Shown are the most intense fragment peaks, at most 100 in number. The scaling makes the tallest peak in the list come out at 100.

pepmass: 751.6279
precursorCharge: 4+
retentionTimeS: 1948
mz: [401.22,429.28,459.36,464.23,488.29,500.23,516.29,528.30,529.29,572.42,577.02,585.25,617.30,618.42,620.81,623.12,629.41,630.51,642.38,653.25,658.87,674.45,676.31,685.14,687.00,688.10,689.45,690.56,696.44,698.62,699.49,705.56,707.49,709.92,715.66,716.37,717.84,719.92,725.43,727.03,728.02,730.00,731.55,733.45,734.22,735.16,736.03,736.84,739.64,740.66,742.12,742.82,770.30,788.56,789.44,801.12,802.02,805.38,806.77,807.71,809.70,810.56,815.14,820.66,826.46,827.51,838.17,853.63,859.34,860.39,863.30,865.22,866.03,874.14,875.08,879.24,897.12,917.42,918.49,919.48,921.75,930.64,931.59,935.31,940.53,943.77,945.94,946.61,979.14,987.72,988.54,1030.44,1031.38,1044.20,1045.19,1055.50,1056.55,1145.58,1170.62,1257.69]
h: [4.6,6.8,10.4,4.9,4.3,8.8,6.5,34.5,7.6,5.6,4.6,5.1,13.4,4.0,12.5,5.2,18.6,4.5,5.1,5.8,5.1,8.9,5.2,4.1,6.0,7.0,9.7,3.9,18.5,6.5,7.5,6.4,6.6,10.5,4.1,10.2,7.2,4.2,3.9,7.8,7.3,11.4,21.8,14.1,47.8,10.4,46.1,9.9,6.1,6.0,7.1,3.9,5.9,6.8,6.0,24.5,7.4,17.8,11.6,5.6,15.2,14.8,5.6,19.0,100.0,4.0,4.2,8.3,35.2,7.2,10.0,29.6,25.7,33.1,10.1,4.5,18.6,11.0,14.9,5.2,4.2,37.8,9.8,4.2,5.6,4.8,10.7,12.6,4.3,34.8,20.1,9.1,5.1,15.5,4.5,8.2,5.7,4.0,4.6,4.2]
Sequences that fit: {"APM(+15.99)LVGGQM(+15.99)LNLQEPSHLHIMGEVVDR": "very high"}
PTMs: oxidation on M3 and oxidation on M9; Formula: C128H211N37O40S3; Precursor error: +1.6 ppm; Explained intensity: 41%; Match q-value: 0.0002; Protein match: Galactofuranosyltransferase GlfT2 (glfT2, O53585); Taxon: Mycobacterium tuberculosis
Labelled peaks: b(4) at 429.28, y(4) at 488.29, b(5) at 528.30, b(5) 13C at 529.29, b(6) at 585.25, y(5) at 617.30, y(5) 13C at 618.42, y(16)^3 at 620.81, b(7) at 642.38, y(6) at 674.45, b(8) at 770.30, y(7) at 805.38, b(15)^2 at 806.77, y(22)^3 at 826.46, y(23)^3 at 859.34, y(15)^2 at 874.14, y(24)^3 at 897.12, b(9) at 917.42, y(8) at 918.49, y(8) 13C at 919.48, y(16)^2 at 930.64, y(25)^3 at 945.94, y(17)^2 at 987.72, b(10) at 1030.44, b(10) 13C at 1031.38, y(18)^2 at 1044.20, y(9) at 1055.50, y(9) 13C at 1056.55, b(12) at 1257.69

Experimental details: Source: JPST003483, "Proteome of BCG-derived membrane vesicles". organism=Mycobacterium tuberculosis variant bovis BCG. Recorded for this sample: strain: BCG; material: membrane vesicles; extract: SDS-PAGE in-gel tryptic digest. Digestion enzyme: trypsin. Instrument: LTQ Orbitrap Velos Pro. Fragments were measured at unit resolution, so match them within 0.5 m/z.